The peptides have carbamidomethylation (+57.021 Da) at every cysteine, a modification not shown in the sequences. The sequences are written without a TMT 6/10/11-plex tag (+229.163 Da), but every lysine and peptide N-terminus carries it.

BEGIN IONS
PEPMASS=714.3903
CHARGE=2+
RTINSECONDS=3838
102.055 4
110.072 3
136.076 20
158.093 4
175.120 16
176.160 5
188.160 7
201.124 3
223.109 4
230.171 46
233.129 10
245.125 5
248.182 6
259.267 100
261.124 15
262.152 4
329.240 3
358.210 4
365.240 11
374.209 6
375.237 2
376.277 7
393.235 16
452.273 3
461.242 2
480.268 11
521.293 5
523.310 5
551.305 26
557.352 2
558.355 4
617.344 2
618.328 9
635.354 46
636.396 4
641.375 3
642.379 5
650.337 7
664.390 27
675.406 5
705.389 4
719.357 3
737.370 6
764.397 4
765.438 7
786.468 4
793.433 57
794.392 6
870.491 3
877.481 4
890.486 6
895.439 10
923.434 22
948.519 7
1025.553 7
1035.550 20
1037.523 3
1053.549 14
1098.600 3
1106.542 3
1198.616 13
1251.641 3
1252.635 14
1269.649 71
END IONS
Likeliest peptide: YSALEPYISR
Assignment confidence: confident, 99%
Chemical formula: C63[13C]4H103N14[15N]O19 | Monoisotopic mass: 1426.7659 Da | Error: +0.1 ppm | Share of listed intensity explained: 57% | Backbone bonds with an ion: 9 of 9
Fragment annotation: 793.433 b(5), 230.171 cleaved tag, 635.354 y(5), 664.390 b(4), 551.305 b(3), 1035.550 y(9), 136.076 immonium Y, 175.120 y(1), 393.235 b(1), 261.124 int. PY, 1053.549 b(7), 480.268 b(2), 365.240 a(1), 233.129 int. PY-CO, 618.328 y(5)-NH3, 765.438 a(5), 1025.553 a(7), 948.519 y(8), 890.486 b(6), 374.209 int. PYI, 245.125 y(2)-NH3, 523.310 a(3), 262.152 y(2), 877.481 y(7), 158.093 y(1)-NH3, 102.055 immonium E, 358.210 y(3)-NH3, 705.389 precursor-H2O++, 764.397 y(6), 636.396 a(4), 452.273 a(2), 201.124 int. IS, 617.344 y(5)-H2O, 375.237 y(3), 461.242 int. PYIS

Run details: Derived from Bacillus subtilis PY79. The sample: strain: PY79; material: mature spores; extract: high pH reversed-phase peptide fraction; fraction: 3. The protein sample was treated with trypsin for digestion. Acquisition instrument: Orbitrap Fusion.